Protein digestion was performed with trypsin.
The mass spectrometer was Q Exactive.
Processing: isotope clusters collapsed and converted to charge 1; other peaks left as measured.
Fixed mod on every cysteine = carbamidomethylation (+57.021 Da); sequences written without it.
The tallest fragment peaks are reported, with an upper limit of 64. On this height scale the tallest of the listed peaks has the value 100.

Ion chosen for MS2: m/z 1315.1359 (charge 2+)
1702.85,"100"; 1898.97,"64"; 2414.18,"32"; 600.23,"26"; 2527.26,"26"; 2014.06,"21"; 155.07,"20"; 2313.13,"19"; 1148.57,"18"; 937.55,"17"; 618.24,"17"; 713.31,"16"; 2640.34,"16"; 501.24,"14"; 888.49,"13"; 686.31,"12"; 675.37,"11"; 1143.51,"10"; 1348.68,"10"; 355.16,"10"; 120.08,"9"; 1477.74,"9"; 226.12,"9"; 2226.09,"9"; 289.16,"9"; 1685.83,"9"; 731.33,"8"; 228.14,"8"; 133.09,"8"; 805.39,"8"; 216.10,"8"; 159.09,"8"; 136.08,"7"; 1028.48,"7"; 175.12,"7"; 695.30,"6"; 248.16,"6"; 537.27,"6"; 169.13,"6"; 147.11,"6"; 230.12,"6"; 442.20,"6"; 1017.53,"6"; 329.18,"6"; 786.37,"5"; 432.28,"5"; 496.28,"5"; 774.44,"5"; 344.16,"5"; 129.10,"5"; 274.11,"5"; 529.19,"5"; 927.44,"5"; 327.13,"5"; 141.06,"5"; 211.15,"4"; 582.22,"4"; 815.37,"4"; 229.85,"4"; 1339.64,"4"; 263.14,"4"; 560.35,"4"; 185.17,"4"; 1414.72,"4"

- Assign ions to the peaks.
  129.10 is y1-H2O, 147.11 is y1, 211.15 is internal-LP, 216.10 is internal-SGA, 226.12 is internal-PQ, 248.16 is y2, 274.11 is b3, 329.18 is internal-SGAL, 355.16 is internal-PQE, 432.28 is y4, 442.20 is internal-PQES, 529.19 is b6-H2O, 560.35 is y5, 600.23 is b7-H2O, 618.24 is b7, 675.37 is y6, 713.31 is b8-H2O, 731.33 is b8, 774.44 is y7, 888.49 is y8, 927.44 is b10, 1017.53 is y9, 1148.57 is y10, 1348.68 is y12, 1477.74 is y13, 1685.83 is y15-NH3, 1702.85 is y15, 1898.97 is y17

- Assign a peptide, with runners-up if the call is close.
  TGDESGALPVPQESIMENVDQAITK
Probability correct: 99%
Not ruled out: none in contention

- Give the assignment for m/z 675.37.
  That's y6 at m/z 675.37, in other words the last 6 residues (DQAITK), charge 1+.

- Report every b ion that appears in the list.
  b3, b7, b8 and b10.

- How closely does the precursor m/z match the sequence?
  The error is -0.6 ppm, given a calculated m/z of 1315.1367.